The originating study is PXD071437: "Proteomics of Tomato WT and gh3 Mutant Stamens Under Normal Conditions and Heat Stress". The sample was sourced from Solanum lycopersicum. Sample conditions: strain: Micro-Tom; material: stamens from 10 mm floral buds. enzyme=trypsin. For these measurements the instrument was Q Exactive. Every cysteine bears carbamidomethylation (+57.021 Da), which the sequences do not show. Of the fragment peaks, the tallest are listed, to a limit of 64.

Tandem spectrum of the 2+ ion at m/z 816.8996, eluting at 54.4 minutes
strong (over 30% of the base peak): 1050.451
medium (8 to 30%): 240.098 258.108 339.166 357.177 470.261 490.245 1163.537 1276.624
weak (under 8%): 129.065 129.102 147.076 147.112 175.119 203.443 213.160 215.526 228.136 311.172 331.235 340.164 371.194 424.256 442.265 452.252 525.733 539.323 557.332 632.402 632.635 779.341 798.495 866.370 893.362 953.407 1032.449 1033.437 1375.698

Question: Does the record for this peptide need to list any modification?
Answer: Negative.

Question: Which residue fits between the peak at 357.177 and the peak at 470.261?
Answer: Here the gap is 113.084, a match for leucine or isoleucine (L/I) with its residue mass of 113.084.

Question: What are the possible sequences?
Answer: EQVILPSSSSDSPMR
Confidence in the match: 0.99

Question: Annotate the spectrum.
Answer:
* 175.119 = y1
* 213.160 = int. VI
* 228.136 = int. QV
* 240.098 = b2-18
* 258.108 = b2
* 339.166 = b3-18
* 357.177 = b3
* 442.265 = a4
* 452.252 = b4-18
* 470.261 = b4
* 490.245 = y4
* 525.733 = y10(2+)
* 779.341 = y7
* 866.370 = y8
* 953.407 = y9
* 1032.449 = y10-18
* 1033.437 = y10-17
* 1050.451 = y10
* 1163.537 = y11
* 1276.624 = y12
* 1375.698 = y13

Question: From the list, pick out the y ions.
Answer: y1, y4, y7, y8, y9, y10, y11, y12 and y13.

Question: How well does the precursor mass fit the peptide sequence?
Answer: We calculate m/z 816.8985, so the error is +1.3 ppm.